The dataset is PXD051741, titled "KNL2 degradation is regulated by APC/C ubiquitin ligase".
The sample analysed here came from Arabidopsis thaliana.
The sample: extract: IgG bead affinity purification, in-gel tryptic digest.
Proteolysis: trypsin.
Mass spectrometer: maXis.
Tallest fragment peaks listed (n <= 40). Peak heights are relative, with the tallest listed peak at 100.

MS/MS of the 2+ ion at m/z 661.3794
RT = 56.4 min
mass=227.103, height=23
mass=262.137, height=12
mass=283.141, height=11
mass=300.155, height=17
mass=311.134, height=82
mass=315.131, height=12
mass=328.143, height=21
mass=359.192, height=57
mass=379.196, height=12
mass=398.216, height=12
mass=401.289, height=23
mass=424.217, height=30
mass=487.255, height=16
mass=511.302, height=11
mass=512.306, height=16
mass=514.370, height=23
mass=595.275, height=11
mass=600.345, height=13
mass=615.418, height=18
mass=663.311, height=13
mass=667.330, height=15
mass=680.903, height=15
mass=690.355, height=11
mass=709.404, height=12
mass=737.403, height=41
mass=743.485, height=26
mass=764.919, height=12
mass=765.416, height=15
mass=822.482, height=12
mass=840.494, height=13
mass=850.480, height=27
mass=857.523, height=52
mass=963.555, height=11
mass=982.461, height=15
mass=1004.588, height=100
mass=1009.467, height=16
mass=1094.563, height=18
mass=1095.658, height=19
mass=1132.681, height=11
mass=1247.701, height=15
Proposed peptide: PELFIHIIPDK (0.99)
Modified residues: none
Formula: C64H100N14O16
Calculated monoisotopic mass: 1320.7442 Da
Explained intensity: 30%
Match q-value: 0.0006
Observed mass: 1320.744 Da
Order not fixed by the main ion series: P1-E2, L3-F4, D10-K11
Ions assigned: 262.137 y(2), 359.192 y(3), 1095.658 y(9), 227.103 b(2), 487.255 b(4), 600.345 b(5), 737.403 b(6), 850.480 b(7), 963.555 b(8), 709.404 a(6), 822.482 a(7), 398.216 int FIH, 511.302 int LFIH